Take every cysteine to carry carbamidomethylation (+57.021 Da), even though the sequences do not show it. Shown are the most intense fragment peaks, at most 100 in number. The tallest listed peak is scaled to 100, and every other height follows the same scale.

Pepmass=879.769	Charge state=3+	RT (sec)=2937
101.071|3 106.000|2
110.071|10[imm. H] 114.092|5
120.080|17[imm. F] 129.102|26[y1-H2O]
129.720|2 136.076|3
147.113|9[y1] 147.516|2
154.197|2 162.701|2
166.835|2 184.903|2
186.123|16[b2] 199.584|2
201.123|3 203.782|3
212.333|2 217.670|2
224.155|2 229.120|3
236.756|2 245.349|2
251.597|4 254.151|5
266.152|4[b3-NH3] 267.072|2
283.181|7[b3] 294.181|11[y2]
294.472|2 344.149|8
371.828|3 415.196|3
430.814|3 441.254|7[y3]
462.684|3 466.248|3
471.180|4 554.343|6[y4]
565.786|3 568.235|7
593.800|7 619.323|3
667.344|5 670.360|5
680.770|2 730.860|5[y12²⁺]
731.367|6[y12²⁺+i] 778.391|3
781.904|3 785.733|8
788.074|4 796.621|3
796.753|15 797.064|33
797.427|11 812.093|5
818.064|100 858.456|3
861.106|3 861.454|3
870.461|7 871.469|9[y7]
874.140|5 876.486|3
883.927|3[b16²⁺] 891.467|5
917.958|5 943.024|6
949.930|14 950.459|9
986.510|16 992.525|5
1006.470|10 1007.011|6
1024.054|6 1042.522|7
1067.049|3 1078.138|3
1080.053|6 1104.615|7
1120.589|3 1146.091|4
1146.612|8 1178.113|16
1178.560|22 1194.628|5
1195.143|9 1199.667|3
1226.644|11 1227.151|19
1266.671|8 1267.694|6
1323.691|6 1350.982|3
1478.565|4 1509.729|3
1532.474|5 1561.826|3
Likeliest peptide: GKPPDEEPIITHGFTM(ox)TTDIFFK (90%)
Chemical formula: C121H181N27O37S | Matched intensity: 19% | Backbone bonds with an ion: 8 of 22 | Species: Homo sapiens | Residues whose order the peaks leave open: G1-K2, P4-T11, H12-M16, T17-D19

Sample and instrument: The sample material stems from Homo sapiens. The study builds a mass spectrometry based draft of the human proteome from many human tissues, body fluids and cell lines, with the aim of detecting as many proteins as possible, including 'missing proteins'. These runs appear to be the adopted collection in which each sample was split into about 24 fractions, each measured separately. Enzymatic digestion was performed using trypsin. Spectra were acquired by HCD fragmentation.